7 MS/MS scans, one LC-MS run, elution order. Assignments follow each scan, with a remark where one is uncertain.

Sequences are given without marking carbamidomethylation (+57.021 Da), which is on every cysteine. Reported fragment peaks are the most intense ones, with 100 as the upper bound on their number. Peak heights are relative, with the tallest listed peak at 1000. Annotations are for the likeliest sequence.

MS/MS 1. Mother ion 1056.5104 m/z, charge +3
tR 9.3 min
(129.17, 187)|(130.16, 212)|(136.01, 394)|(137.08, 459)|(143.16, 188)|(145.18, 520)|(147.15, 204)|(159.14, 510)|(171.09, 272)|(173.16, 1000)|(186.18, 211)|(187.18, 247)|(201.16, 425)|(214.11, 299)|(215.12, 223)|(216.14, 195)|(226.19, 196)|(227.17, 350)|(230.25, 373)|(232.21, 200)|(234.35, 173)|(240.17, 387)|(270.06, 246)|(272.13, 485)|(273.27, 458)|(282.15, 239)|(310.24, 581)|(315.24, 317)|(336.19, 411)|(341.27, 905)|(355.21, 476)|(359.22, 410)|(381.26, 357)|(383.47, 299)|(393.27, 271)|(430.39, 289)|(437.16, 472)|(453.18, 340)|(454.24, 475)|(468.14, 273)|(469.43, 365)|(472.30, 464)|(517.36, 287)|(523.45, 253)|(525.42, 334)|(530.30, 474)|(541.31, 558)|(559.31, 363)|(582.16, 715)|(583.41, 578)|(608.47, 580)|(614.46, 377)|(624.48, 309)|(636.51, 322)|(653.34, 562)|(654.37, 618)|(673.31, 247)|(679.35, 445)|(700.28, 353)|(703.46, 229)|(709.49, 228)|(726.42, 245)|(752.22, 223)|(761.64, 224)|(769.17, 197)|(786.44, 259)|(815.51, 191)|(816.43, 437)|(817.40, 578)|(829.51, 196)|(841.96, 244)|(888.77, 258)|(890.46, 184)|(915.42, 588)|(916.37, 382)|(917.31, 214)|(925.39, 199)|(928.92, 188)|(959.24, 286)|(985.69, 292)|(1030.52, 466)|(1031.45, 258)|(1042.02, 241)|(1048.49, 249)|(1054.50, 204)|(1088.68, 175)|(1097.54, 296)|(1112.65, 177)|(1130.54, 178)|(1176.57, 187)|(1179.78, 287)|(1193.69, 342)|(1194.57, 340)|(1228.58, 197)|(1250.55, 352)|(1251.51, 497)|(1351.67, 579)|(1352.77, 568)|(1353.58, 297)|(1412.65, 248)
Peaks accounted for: no ion series assigned
Possible identities: unknown
Observed mass: 3166.509 Da

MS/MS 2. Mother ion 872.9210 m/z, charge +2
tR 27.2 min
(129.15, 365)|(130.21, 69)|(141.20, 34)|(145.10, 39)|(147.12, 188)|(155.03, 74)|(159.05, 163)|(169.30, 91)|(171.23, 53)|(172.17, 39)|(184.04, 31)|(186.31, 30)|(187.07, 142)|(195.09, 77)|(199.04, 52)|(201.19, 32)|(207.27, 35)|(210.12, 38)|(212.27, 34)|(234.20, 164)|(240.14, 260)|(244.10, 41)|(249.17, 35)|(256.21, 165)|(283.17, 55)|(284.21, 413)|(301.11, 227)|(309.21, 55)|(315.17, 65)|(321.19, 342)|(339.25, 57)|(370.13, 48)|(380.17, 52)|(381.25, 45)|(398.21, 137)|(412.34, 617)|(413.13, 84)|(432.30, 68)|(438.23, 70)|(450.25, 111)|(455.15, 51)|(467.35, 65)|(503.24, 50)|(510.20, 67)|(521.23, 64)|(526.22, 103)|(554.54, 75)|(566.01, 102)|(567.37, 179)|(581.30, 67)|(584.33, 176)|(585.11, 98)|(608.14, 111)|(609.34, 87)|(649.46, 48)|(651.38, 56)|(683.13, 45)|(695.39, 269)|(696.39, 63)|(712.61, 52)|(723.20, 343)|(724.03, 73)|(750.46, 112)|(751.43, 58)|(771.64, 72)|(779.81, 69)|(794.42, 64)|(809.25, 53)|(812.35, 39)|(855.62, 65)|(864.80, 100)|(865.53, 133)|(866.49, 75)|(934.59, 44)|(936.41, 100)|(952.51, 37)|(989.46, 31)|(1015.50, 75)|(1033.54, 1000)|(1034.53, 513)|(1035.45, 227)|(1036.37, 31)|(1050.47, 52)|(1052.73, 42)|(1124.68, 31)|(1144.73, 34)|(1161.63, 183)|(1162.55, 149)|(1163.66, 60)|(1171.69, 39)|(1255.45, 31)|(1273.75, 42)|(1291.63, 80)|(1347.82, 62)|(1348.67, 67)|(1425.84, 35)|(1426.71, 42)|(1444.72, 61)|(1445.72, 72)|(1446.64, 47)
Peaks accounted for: no ion series assigned
Possible identities: none found
Observed mass: 1743.827 Da

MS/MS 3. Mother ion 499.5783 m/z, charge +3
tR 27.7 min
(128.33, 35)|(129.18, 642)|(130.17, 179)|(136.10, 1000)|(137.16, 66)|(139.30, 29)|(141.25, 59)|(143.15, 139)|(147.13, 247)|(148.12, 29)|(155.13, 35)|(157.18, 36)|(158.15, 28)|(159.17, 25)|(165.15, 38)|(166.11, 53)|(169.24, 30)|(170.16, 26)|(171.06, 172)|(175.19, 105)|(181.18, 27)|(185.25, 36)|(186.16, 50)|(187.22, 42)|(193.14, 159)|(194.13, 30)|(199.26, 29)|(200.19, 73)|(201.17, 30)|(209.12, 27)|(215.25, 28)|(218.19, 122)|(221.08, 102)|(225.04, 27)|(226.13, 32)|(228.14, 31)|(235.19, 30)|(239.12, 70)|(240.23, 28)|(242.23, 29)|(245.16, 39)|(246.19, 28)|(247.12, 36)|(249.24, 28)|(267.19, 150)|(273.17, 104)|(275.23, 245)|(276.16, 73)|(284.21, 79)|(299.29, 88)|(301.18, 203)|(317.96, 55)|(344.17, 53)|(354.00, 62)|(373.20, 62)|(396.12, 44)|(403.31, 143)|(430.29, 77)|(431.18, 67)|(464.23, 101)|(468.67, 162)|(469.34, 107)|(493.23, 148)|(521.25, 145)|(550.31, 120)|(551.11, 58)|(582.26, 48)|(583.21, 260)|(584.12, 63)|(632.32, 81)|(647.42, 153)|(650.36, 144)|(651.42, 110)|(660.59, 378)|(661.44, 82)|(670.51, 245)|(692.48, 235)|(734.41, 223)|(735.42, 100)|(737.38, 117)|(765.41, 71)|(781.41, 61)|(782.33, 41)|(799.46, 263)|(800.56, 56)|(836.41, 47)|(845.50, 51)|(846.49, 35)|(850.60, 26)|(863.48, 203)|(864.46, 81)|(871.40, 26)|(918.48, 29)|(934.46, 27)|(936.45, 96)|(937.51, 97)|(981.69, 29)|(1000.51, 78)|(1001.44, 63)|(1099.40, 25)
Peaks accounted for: no ion series assigned
Possible identities: no peptide assigned
Observed mass: 1495.713 Da

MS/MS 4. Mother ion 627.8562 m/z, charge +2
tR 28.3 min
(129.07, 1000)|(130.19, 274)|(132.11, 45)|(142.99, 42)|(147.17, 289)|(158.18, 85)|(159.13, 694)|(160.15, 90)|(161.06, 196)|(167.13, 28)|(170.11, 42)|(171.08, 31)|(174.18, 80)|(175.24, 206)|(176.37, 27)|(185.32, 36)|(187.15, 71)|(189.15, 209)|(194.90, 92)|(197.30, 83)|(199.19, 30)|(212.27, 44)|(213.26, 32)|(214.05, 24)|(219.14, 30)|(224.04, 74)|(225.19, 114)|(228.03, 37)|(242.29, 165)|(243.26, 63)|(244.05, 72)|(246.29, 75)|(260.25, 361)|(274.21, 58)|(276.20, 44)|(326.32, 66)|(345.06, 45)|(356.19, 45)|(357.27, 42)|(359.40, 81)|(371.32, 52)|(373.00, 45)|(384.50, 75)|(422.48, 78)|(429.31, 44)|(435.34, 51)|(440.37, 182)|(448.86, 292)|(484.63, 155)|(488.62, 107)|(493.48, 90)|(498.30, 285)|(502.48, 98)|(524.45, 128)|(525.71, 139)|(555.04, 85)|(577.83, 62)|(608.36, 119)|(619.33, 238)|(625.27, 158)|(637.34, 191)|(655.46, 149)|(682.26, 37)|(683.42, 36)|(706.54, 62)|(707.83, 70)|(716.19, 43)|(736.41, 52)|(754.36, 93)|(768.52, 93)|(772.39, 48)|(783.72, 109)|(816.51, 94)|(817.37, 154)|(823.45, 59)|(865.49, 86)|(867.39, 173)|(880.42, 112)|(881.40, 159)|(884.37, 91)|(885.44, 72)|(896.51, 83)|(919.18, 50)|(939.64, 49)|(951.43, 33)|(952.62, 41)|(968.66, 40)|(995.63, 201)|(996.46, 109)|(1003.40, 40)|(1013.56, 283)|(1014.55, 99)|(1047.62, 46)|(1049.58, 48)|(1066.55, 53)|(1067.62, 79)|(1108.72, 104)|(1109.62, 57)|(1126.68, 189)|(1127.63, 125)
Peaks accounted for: no ion series assigned
Possible identities: no confident match
Observed mass: 1253.698 Da

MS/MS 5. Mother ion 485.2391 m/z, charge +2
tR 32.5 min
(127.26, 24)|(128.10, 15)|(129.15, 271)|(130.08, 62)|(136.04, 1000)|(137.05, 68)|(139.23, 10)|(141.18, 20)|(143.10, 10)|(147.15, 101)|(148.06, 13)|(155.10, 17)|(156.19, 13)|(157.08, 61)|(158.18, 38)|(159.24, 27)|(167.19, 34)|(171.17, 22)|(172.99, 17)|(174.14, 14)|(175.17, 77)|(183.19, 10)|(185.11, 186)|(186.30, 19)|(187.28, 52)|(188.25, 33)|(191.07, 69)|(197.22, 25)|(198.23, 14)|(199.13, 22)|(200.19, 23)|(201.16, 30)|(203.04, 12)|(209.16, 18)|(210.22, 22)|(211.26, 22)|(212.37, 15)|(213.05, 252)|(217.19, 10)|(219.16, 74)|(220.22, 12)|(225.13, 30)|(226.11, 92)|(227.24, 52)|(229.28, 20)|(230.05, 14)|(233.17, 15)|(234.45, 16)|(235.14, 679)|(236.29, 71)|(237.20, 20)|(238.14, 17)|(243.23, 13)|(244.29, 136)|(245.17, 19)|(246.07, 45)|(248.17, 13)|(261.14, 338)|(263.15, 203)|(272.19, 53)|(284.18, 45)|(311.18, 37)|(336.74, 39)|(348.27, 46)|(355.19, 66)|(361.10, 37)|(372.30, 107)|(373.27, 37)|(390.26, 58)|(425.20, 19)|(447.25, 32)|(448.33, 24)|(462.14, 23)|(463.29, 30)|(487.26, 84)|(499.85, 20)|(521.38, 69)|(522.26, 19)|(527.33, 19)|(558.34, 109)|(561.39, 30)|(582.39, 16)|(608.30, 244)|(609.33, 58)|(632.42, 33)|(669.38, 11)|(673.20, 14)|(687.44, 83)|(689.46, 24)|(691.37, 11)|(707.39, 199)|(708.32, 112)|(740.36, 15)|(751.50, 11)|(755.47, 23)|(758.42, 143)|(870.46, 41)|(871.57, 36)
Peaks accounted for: {"y1": 147.15, "y2": 261.14, "y3": 390.26, "y5": 608.30, "y6": 707.39, "y7": 870.46, "b2": 263.15, "y1-18": 129.15, "y3-18": 372.30, "y6-18": 689.46, "a2": 235.14, "imm. Y": 136.04, "y5 isotope": 609.33, "y6 isotope": 708.32}
Possible identities:
  VYVSMENK: 99%
Precursor mass error: -0.1 ppm; Share of listed intensity explained: 51%; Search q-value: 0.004; Observed mass: 968.464 Da

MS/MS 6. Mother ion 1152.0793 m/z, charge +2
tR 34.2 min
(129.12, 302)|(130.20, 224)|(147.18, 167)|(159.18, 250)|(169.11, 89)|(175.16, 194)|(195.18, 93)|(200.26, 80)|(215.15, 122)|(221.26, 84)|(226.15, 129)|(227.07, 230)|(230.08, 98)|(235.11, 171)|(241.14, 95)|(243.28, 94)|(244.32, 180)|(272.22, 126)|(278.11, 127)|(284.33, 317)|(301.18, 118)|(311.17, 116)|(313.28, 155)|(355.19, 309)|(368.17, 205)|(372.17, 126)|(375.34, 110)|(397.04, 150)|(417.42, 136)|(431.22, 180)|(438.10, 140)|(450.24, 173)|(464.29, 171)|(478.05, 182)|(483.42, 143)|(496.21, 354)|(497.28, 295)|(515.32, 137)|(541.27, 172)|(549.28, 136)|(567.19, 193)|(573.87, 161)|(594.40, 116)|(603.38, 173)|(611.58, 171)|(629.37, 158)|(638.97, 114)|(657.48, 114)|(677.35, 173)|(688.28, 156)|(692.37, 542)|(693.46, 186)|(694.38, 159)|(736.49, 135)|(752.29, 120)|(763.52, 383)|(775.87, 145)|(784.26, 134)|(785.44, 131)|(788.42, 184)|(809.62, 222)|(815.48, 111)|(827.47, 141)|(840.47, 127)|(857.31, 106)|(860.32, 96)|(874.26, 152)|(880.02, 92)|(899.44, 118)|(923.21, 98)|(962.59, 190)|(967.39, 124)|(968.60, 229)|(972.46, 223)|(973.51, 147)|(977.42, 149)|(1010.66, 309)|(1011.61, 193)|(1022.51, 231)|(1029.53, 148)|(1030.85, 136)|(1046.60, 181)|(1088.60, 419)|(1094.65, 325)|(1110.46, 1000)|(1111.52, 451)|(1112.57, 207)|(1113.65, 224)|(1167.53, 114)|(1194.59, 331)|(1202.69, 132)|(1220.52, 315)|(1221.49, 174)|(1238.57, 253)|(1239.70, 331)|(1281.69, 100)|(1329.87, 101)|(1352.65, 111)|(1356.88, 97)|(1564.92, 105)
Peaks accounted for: no ion series assigned
Possible identities: none found
Observed mass: 2302.144 Da

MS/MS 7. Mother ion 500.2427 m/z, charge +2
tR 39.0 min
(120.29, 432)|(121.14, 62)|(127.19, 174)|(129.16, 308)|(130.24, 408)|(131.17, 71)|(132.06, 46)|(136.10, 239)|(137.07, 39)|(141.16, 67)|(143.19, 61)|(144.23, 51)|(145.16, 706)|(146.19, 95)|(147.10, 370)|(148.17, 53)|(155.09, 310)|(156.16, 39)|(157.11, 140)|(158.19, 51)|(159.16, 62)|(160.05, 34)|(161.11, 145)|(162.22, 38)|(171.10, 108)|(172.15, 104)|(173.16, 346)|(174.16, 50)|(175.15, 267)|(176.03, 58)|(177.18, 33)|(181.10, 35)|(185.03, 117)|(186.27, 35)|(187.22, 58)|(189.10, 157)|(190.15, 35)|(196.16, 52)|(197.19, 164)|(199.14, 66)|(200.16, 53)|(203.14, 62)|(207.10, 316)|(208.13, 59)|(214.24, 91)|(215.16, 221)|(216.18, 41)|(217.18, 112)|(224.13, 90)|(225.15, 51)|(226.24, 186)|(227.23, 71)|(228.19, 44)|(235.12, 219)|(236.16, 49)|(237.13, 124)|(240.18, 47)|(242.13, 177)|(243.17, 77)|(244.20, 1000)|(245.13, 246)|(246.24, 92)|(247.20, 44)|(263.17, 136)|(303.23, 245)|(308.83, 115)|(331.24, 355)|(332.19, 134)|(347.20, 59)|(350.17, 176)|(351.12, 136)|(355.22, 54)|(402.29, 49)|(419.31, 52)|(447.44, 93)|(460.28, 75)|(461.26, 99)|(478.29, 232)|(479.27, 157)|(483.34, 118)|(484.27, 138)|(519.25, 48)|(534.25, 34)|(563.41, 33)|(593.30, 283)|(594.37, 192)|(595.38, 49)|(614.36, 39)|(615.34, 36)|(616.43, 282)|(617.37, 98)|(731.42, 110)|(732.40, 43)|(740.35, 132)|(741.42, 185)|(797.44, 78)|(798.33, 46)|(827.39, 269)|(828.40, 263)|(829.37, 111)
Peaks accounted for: no ion series assigned
Possible identities: none found
Observed mass: 998.471 Da

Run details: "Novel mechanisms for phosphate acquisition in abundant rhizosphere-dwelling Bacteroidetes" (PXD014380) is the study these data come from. The sample was sourced from Flavobacterium sp. 316. Cultures in Minimal A medium (glucose) with 1.4 mM or 50 µM KH2PO4, harvested mid-exponential (~18 h); tryptic peptides, nanoLC reversed phase C18 (PepMap), Orbitrap Fusion, HCD with ion trap MS2, label-free quantification (MaxQuant). Conditions of this sample: strain: DSM2064 (UW101); treatment: phosphate deplete; dose: 50 µM KH2PO4; medium: Minimal A medium with glucose. Protease used: trypsin. The data come from Orbitrap Fusion ETD. Fragments were measured at unit resolution, so match them within 0.5 m/z.